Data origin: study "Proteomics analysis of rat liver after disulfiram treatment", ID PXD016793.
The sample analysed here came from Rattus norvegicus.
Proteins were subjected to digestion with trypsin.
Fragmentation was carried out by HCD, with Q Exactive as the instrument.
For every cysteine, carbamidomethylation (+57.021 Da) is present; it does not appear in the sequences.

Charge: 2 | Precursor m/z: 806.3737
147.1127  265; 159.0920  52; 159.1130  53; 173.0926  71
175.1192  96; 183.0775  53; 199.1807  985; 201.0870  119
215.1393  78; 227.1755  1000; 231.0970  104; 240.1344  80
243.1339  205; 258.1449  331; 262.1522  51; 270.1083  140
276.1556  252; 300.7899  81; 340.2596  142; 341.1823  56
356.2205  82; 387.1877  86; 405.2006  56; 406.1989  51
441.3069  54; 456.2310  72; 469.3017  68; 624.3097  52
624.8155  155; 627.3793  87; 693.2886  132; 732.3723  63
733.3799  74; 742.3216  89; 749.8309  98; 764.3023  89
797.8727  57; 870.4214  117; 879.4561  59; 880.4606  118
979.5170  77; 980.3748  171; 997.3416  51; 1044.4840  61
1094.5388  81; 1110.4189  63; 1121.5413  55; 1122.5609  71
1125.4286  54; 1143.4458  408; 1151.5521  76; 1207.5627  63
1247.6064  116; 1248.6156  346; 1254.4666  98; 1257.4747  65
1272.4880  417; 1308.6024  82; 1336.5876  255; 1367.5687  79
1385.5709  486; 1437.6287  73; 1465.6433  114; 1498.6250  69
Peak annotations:
y1 +K: 147.1127
y2 +E: 276.1556
y3 +E: 405.2006
y6 +SSY: 742.3216
y8 +TD[Cation:Na]: 980.3748
y9 +Y: 1143.4458
y10 +E: 1272.4880
y11 +L: 1385.5709
y11++: 693.2886
y12++ +L: 749.8309
b2 +LL: 227.1755
b3 +L: 340.2596
b4 +E: 469.3017
b7 +YTD[Cation:Na]: 870.4214
b9 +SS: 1044.4840
b11 +YE: 1336.5876
b12 +E: 1465.6433
y2-H2O: 258.1449
y3-H2O: 387.1877
y9-H2O: 1125.4286
y10-H2O: 1254.4666
y11-H2O: 1367.5687
a2: 199.1807
a4: 441.3069
a11: 1308.6024
int(LE-CO): 215.1393
int(LE): 243.1339
int(LLE): 356.2205
int(LEY): 406.1989
Peptide call: LLLEYTDSSYEEK, carrying a sodium ion in place of a proton (+21.982 Da) at an undetermined site [good, 90%]